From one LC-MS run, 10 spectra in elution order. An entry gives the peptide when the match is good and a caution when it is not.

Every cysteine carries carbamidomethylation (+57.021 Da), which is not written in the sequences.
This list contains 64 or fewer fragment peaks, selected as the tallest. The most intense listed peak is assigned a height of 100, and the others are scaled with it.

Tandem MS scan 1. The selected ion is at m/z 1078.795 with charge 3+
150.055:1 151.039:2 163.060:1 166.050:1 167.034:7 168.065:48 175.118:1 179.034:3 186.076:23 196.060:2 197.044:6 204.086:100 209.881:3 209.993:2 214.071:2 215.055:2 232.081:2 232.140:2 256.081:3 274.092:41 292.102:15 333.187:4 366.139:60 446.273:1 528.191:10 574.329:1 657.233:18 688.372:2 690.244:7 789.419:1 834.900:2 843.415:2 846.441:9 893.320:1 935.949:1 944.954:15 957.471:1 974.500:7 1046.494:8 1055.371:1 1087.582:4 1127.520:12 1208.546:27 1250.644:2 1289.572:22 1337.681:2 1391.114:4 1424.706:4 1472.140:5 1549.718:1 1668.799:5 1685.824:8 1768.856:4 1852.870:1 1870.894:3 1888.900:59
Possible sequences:
1) FN(+1548.54)SSYLQGTNQITGR - probable, 90%
Measured neutral mass: 3233.363 Da
Explained peaks:
168.065  oxonium HexNAc-2H2O
175.118  y1
186.076  oxonium HexNAc-H2O
204.086  oxonium HexNAc
232.140  y2
274.092  oxonium NeuAc-H2O
292.102  oxonium NeuAc
333.187  y3
366.139  oxonium HexHexNAc
446.273  y4
528.191  oxonium Hex2HexNAc
574.329  y5
657.233  oxonium HexHexNAcNeuAc
688.372  y6
789.419  y7
843.415  Y0++
846.441  y8
944.954  Y1++
957.471  y9-NH3
974.500  y9
1046.494  Y2++
1087.582  y10
1127.520  Y3++
1208.546  Y4++
1250.644  y11
1289.572  Y5++
1337.681  y12
1424.706  y13
1685.824  Y0
1888.900  Y1

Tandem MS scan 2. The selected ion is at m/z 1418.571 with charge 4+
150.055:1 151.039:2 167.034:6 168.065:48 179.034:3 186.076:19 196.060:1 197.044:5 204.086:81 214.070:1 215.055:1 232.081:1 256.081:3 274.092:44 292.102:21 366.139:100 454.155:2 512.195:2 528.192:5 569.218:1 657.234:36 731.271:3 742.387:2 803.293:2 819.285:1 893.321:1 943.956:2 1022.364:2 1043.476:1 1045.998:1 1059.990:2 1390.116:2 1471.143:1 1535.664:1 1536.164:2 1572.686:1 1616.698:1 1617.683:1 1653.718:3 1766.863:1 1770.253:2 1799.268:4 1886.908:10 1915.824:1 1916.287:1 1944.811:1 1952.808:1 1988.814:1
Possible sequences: no reliable match
Measured neutral mass: 5670.255 Da

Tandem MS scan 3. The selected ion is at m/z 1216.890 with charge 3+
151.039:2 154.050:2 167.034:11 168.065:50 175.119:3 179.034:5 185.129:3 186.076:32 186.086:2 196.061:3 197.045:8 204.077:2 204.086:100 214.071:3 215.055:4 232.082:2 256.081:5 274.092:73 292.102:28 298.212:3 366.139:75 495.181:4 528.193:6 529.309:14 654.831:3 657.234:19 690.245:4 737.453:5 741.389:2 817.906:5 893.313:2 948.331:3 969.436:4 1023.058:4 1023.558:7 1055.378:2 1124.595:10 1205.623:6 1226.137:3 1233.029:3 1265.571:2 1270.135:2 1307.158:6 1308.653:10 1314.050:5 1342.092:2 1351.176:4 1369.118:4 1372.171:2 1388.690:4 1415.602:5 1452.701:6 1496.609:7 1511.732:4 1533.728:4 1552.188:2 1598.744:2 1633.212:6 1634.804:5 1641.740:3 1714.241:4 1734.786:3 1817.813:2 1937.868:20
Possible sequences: none found
Measured neutral mass: 3647.648 Da

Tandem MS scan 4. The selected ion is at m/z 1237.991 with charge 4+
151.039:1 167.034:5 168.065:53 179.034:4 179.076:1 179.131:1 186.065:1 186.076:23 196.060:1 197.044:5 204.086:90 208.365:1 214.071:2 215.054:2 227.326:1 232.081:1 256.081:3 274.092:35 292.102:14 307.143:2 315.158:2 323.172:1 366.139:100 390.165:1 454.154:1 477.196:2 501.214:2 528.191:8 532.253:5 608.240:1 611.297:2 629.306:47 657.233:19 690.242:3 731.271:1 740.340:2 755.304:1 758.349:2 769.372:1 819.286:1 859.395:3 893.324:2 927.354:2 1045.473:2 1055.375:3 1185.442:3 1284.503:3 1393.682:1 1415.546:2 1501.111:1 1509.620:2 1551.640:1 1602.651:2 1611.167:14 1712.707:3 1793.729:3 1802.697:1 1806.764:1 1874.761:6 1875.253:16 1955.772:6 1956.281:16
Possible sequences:
1) SPYEMFGDEEVMCLNGNWTEPPQCK with an N-glycan of about 1931 Da, composition not settled - probable, 90%
Measured neutral mass: 4947.935 Da
Explained peaks:
168.065  oxonium HexNAc-2H2O
186.076  oxonium HexNAc-H2O
204.086  oxonium HexNAc
307.143  y2
315.158  y5++
323.172  int. PPQ
366.139  oxonium HexHexNAc
390.165  int. PYE
477.196  b4
528.191  oxonium Hex2HexNAc
532.253  y4
608.240  b5
629.306  y5
740.340  y6-H2O
755.304  b6
758.349  y6
859.395  y7
927.354  b8
1045.473  y8
1185.442  b10
1284.503  b11
1415.546  b12
1509.620  Y0++
1611.167  Y1++
1712.707  Y2++
1793.729  Y3++
1802.697  b15
1874.761  Y4++
1875.253  Y4++ M+1
1955.772  b17-H2O

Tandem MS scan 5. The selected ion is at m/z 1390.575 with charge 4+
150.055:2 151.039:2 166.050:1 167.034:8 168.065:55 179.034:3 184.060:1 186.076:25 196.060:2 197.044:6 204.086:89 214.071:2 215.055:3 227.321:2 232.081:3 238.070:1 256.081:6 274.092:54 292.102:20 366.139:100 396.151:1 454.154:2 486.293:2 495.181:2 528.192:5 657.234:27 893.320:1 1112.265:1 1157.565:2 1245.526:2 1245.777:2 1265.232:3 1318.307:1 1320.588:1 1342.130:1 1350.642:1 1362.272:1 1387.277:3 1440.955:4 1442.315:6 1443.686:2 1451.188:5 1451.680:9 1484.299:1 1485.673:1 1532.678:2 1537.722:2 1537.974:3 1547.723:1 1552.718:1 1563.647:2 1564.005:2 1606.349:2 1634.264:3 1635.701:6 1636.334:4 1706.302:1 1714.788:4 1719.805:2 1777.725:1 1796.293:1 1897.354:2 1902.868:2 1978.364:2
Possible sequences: no peptide assigned
Measured neutral mass: 5558.271 Da

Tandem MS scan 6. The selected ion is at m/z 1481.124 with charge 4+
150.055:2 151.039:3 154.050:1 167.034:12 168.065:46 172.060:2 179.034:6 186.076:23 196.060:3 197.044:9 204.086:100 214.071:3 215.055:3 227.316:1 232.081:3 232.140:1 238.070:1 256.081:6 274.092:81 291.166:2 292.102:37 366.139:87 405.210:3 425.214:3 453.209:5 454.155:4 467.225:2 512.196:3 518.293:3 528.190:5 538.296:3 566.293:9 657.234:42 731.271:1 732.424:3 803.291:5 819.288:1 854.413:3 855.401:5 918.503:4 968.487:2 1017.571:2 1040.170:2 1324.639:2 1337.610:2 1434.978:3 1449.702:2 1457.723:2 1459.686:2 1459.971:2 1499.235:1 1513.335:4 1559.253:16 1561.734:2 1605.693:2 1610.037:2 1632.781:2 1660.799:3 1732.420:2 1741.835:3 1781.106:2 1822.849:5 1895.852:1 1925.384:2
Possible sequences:
1) VSEHIPVYQQEENQTDVWTLLNGSK plus an N-glycan of composition HexNAc5Hex6Fuc1NeuAc3 (+3007.058 Da), site not determined - probable, 90%
Measured neutral mass: 5920.467 Da
Explained peaks:
168.065  oxonium HexNAc-2H2O
186.076  oxonium HexNAc-H2O
204.086  oxonium HexNAc
274.092  oxonium NeuAc-H2O
291.166  y3
292.102  oxonium NeuAc
366.139  oxonium HexHexNAc
405.210  y4
425.214  a4
453.209  b4
467.225  int. SEHI
512.196  oxonium HexHexNAcFuc
518.293  y5
528.190  oxonium Hex2HexNAc
538.296  a5
566.293  b5
657.234  oxonium HexHexNAcNeuAc
732.424  y7
918.503  y8
1017.571  y9
1559.253  Y1++
1660.799  Y2++
1822.849  Y4++

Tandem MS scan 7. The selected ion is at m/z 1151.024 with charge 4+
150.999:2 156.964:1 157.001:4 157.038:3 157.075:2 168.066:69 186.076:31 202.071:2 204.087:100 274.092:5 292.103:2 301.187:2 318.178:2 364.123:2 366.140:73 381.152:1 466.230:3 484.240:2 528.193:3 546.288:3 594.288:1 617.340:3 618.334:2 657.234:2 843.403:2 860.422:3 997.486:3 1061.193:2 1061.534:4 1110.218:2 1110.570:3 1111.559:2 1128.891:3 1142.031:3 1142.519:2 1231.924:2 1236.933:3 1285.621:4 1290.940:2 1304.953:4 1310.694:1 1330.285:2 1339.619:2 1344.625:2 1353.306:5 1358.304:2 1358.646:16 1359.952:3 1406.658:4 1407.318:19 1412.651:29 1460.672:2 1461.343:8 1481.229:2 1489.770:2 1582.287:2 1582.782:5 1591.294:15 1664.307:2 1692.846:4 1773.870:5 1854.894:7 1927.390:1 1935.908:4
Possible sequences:
1) EEQYNSTYRVVSVLTVLHQDWLNGK, glycosylated (about 1623 Da of glycan, composition uncertain) - probable, 90%
Measured neutral mass: 4600.067 Da
Explained peaks:
168.066  oxonium HexNAc-2H2O
186.076  oxonium HexNAc-H2O
204.087  oxonium HexNAc
318.178  y3
366.140  oxonium HexHexNAc
381.152  int. HQD
528.193  oxonium Hex2HexNAc
617.340  y5
843.403  y7-NH3
860.422  y7
997.486  y8
1061.193  Y1+++
1061.534  Y1+++ M+1
1110.570  y9
1128.891  Y2+++
1236.933  Y4+++
1290.940  Y5+++
1310.694  y11
1489.770  Y0++
1591.294  Y1++
1692.846  Y2++
1773.870  Y3++
1854.894  Y4++
1935.908  Y5++

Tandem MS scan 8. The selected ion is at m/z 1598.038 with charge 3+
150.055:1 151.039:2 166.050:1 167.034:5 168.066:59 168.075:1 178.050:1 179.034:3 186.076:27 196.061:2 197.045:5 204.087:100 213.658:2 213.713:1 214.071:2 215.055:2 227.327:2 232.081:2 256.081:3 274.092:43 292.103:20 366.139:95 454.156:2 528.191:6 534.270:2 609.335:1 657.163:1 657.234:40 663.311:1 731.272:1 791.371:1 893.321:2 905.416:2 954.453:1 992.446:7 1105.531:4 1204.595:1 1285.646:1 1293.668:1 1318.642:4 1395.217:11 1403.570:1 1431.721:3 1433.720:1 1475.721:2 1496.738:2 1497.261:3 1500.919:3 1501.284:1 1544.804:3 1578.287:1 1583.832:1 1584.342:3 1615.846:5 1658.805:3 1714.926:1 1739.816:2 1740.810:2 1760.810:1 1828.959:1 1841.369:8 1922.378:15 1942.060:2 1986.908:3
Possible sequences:
1) GTGN(+2204.77)DTVLNVALLNVISNQECNIK isolated at M+1 - probable, 90%
Measured neutral mass: 4791.092 Da (M+1 peak)
Explained peaks:
168.066  oxonium HexNAc-2H2O
186.076  oxonium HexNAc-H2O
204.087  oxonium HexNAc
274.092  oxonium NeuAc-H2O
292.103  oxonium NeuAc
366.139  oxonium HexHexNAc
528.191  oxonium Hex2HexNAc
534.270  y4
657.234  oxonium HexHexNAcNeuAc
663.311  y5
791.371  y6
905.416  y7
954.453  b10-NH3
992.446  y8
1105.531  y9
1204.595  y10
1293.668  Y0++
1318.642  y11
1431.721  y12
1496.738  Y2++
1544.804  y13
1615.846  y14
1658.805  Y4++
1714.926  y15
1739.816  Y5++
1828.959  y16
1942.060  y17

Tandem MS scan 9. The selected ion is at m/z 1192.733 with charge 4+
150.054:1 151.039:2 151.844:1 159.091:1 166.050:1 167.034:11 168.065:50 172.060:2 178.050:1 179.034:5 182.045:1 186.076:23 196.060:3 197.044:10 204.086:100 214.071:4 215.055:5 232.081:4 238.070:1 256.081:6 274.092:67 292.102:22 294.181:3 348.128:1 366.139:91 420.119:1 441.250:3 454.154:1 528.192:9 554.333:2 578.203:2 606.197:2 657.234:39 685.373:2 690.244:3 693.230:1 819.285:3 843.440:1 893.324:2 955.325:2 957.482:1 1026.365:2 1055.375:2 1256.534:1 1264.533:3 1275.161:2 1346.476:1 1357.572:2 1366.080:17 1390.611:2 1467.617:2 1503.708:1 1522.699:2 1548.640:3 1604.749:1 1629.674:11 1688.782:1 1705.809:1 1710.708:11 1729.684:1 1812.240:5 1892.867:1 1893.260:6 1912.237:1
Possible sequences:
1) CSDGWSFDATTLDDNGTMLFFK, glycosylated (about 2239 Da of glycan, composition uncertain), taking the precursor as the M+1 isotope peak - probable, 90%
Measured neutral mass: 4766.903 Da
Explained peaks:
159.091  immonium W
168.065  oxonium HexNAc-2H2O
186.076  oxonium HexNAc-H2O
204.086  oxonium HexNAc
294.181  y2
366.139  oxonium HexHexNAc
420.119  b4
441.250  y3
528.192  oxonium Hex2HexNAc
554.333  y4
578.203  a5
606.197  b5
685.373  y5
693.230  b6
843.440  y7
955.325  b8
957.482  y8
1026.365  b9
1264.533  Y0++
1366.080  Y1++
1467.617  Y2++
1548.640  Y3++
1629.674  Y4++
1688.782  y15
1710.708  Y5++

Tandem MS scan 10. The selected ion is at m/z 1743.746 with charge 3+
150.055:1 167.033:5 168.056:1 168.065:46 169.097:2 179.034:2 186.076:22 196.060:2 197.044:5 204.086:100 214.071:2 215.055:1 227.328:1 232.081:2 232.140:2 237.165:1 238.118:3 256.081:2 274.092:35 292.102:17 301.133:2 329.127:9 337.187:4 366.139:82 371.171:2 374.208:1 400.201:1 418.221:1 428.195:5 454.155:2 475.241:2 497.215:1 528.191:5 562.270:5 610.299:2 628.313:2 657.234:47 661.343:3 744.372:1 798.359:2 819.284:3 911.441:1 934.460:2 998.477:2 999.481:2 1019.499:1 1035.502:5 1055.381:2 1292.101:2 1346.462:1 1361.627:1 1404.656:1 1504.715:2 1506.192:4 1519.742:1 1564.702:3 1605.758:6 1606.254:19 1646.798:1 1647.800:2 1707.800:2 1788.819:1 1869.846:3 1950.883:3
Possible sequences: unassigned
Measured neutral mass: 5228.216 Da

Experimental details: The sample: material: plasma. Proteins were subjected to digestion with trypsin. Fragmentation | HCD.